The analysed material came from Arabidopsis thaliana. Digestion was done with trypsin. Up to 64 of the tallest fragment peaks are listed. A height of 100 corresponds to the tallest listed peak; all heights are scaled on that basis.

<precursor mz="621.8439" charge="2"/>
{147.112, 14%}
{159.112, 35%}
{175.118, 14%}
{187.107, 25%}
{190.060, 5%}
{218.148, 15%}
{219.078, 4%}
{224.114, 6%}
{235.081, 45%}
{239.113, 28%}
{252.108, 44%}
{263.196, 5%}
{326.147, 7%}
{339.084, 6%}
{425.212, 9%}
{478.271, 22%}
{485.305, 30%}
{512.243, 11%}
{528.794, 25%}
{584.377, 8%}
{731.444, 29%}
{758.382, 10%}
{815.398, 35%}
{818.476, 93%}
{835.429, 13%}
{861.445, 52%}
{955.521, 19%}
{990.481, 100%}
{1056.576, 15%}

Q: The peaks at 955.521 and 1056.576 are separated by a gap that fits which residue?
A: Gap: 101.055 | Match: threonine (T) | Residue mass: 101.048

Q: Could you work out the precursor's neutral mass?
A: 1241.673 Da, obtained as 2 × (m/z − 1.00728).

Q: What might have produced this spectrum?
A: {"SVTHSFVGPLAK": "99%"}

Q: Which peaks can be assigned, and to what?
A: y_1 147.112, a_2 159.112, b_2 187.107, y_2 218.148, TH internal 239.113, THS internal 326.147, b_4 425.212, y_9++ 478.271, y_5 485.305, b_5 512.243, y_10++ 528.794, y_6 584.377, y_7 731.444, b_7 758.382, b_8 815.398, y_8 818.476, y_9 955.521, y_10 1056.576

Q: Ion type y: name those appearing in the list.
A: y1, y2, y5, y6, y7, y8, y9 and y10.

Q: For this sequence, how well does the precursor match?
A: The expected m/z is 621.8457, making the error -2.9 ppm.

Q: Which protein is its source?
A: Midasin (MDN1, A0A1P8AUY4), residues 3176 to 3187 (not unique: other genes encoding it, 4).

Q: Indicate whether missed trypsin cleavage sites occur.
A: Count: 0.